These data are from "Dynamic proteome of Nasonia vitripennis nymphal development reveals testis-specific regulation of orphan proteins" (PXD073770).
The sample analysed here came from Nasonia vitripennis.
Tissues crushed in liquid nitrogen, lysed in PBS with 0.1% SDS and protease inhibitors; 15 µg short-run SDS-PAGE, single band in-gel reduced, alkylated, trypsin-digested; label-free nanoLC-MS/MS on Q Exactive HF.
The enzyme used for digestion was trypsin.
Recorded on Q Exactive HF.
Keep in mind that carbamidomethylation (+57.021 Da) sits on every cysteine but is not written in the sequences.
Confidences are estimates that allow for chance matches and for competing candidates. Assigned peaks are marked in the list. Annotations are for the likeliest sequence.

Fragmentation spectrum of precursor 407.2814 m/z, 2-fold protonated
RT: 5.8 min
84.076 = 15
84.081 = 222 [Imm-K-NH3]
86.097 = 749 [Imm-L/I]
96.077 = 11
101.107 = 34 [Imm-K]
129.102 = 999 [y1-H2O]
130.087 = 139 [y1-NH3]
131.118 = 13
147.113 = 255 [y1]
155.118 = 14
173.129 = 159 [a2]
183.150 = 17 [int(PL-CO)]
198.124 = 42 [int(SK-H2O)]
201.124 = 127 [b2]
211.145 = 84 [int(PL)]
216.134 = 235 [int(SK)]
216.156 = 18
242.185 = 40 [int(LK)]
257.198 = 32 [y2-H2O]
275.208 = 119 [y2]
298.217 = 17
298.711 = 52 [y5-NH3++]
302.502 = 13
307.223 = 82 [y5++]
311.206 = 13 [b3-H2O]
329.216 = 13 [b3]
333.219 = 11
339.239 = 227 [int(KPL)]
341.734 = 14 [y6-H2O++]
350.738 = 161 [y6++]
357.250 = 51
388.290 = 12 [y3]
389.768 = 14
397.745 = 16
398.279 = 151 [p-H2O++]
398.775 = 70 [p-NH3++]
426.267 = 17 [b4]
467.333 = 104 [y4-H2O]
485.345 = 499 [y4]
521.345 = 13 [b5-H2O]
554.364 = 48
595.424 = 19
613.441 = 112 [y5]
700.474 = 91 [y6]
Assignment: LSKPLKK
Chance of being right: 0.99
Chemical formula: C38H72N10O9 | Error: -0.2 ppm | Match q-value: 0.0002 | Neutral mass: 812.548 Da | Order not shown by the fragments: none